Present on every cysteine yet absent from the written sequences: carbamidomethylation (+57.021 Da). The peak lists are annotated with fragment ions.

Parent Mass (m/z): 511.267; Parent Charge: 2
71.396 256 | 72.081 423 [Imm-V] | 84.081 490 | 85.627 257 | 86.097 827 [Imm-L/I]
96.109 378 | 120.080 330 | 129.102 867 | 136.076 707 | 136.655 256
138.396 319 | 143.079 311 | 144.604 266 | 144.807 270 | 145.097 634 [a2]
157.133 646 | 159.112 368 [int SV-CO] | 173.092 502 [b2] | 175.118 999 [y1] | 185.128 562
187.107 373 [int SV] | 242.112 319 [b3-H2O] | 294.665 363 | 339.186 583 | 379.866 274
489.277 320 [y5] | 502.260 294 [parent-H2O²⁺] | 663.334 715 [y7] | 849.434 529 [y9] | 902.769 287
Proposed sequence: TASVSSGLSGR
Match confidence: good, 90%
Modifications: none; Chemical formula: C40H72N14O17; Calculated monoisotopic mass: 1020.5200 Da; Intensity explained: 46%; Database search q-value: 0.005; Precursor neutral mass: 1020.519 Da; Residues the ladder does not order: T1-A2, S3-V4, G7-G10

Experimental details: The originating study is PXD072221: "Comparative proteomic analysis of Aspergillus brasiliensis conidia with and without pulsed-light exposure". The sample comes from Aspergillus brasiliensis CBS 101740. Experimental condition: strain: CBS 101740; material: conidia; treatment: untreated control; dose: 0 J/cm2. enzyme=trypsin. Mass spectrometer used: Q Exactive HF.